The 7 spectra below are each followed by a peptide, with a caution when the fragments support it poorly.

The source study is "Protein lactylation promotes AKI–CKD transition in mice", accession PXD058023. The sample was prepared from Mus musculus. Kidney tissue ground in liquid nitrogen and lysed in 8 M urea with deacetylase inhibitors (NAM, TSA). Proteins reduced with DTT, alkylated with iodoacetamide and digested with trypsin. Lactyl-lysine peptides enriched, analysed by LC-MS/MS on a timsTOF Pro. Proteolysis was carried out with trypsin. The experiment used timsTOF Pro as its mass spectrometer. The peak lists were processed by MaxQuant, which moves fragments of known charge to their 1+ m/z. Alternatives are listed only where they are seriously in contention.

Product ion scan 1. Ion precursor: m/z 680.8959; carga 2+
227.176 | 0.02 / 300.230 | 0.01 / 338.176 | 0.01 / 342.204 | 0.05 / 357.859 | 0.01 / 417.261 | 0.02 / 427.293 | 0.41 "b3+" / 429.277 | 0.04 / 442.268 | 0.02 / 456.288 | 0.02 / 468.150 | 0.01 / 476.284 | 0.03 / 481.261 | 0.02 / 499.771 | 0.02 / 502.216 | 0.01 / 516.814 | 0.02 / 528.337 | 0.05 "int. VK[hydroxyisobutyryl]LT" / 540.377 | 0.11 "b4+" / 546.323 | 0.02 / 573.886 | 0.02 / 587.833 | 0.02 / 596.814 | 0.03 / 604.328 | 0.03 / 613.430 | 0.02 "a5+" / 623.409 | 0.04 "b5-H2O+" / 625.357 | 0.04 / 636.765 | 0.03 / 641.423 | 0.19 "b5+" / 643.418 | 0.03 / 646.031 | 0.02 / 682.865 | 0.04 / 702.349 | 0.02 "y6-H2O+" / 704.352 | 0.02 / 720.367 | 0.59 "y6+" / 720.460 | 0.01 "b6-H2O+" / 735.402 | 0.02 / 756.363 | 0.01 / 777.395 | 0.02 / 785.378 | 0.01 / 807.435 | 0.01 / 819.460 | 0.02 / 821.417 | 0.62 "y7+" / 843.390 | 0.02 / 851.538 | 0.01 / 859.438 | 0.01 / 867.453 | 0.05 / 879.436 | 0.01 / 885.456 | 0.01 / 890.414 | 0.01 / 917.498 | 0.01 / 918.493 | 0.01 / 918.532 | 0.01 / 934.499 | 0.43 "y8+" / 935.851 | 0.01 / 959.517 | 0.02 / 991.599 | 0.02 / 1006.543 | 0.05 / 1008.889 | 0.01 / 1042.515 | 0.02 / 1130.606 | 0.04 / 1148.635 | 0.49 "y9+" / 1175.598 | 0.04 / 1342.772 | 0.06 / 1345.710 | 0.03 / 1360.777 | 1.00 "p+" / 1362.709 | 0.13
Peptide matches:
- LVK[hydroxyisobutyryl]LTPGVEYR - 90%

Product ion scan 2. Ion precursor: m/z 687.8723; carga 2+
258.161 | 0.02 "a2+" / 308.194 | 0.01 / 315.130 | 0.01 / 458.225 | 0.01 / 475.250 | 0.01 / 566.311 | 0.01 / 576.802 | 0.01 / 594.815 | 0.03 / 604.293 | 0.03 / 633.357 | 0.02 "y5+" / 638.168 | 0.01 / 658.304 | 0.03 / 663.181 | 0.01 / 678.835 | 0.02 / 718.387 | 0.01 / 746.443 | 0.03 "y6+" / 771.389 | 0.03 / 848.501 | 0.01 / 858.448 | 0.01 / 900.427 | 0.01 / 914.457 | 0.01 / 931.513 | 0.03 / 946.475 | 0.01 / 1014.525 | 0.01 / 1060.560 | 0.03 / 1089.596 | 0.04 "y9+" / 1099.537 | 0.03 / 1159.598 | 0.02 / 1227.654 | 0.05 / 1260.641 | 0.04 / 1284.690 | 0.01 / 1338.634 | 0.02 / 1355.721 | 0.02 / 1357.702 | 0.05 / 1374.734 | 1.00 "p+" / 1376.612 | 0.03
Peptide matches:
- WVNQTLKSANK[hydroxyisobutyryl] - 25%
- WVNQTLK[hydroxyisobutyryl]SANK - 15%
- other - 60%

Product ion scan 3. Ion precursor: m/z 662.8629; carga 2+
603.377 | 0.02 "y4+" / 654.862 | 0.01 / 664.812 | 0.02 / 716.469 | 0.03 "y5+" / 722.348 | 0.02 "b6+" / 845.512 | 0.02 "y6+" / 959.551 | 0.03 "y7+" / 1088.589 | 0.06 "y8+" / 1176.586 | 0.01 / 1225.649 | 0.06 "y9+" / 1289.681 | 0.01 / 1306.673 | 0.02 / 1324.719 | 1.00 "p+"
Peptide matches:
- VHENEITK[hydroxyisobutyryl]LR - 80%
- other - 20%

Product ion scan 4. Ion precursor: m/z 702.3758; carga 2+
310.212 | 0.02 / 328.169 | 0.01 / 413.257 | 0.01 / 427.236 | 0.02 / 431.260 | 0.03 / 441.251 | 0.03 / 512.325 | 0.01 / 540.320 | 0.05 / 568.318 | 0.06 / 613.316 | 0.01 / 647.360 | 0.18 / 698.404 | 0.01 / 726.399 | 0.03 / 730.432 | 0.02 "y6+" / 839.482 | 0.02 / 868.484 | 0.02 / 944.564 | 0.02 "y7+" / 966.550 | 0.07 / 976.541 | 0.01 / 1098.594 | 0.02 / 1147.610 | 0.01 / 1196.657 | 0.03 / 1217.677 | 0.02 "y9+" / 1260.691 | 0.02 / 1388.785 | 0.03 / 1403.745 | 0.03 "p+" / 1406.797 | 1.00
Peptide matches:
- ADC[Carbamidomethyl]IK[hydroxyisobutyryl]EIDLLK - 35%
- ADC[Carbamidomethyl]IKEIDLLK[hydroxyisobutyryl] - 5%
- other - 60%

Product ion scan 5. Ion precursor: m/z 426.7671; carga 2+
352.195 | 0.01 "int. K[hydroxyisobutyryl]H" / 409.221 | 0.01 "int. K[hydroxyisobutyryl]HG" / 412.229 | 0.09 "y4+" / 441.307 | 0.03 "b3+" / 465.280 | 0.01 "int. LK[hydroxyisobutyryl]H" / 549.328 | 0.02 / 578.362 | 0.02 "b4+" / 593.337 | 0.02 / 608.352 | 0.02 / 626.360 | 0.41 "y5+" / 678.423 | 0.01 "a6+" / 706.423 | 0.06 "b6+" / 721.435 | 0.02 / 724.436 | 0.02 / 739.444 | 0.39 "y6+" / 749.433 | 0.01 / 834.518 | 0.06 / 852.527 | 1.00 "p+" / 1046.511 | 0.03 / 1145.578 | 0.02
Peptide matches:
- ILK[hydroxyisobutyryl]HGAK - 90%

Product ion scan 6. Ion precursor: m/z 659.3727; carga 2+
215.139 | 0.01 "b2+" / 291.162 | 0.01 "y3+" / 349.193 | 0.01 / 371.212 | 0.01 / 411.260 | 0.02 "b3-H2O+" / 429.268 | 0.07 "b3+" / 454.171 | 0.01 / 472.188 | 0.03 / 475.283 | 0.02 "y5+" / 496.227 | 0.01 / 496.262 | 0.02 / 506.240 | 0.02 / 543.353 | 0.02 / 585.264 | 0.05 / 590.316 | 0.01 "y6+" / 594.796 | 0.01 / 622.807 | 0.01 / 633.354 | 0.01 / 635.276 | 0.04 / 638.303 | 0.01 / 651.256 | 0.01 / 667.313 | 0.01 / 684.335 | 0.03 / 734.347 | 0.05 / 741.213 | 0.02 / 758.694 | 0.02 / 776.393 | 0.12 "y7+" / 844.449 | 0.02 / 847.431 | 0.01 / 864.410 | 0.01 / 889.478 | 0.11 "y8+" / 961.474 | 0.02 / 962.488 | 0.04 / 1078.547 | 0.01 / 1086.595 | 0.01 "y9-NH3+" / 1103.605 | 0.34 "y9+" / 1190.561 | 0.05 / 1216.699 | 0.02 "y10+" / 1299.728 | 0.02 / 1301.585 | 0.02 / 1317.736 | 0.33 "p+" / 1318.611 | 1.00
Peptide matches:
- TIK[hydroxyisobutyryl]IWDLASGK - 90%

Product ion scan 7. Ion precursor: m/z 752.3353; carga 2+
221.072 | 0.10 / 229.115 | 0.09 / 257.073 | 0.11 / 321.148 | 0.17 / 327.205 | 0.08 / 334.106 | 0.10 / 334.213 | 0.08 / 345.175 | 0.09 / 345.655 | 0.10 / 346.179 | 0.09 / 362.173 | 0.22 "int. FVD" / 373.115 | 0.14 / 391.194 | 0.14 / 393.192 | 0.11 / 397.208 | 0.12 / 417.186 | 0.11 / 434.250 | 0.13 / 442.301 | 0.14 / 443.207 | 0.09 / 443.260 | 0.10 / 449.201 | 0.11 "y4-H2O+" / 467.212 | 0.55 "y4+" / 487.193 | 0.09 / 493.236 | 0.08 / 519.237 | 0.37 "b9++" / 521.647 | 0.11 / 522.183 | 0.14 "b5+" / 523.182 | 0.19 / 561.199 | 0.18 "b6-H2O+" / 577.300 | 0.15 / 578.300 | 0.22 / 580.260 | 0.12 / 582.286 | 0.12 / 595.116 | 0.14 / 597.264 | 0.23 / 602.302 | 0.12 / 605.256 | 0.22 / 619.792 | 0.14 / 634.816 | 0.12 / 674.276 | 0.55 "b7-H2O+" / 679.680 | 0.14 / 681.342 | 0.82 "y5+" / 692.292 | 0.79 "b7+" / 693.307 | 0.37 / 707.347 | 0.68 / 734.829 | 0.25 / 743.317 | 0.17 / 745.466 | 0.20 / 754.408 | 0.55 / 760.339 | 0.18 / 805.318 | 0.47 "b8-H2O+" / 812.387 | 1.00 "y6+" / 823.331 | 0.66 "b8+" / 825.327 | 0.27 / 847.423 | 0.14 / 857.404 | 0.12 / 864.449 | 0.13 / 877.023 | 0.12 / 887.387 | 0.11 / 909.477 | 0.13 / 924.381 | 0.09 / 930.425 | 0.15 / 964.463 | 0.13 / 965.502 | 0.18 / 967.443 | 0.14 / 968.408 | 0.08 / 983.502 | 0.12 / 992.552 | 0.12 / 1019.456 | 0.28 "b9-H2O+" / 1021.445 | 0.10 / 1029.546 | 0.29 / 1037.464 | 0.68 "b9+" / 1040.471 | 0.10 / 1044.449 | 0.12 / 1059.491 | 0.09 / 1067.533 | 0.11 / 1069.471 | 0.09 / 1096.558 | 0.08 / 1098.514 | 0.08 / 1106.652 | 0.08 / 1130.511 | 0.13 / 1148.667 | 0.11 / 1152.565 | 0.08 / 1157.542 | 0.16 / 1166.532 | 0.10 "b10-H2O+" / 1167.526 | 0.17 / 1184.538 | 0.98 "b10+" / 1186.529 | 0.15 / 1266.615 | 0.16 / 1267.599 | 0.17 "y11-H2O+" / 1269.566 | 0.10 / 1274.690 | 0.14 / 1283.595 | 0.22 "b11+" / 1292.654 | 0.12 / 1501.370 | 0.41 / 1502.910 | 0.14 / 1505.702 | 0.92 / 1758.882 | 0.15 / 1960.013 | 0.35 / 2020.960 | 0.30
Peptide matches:
- SMSTDGLMK[hydroxyisobutyryl]FVDS - 90%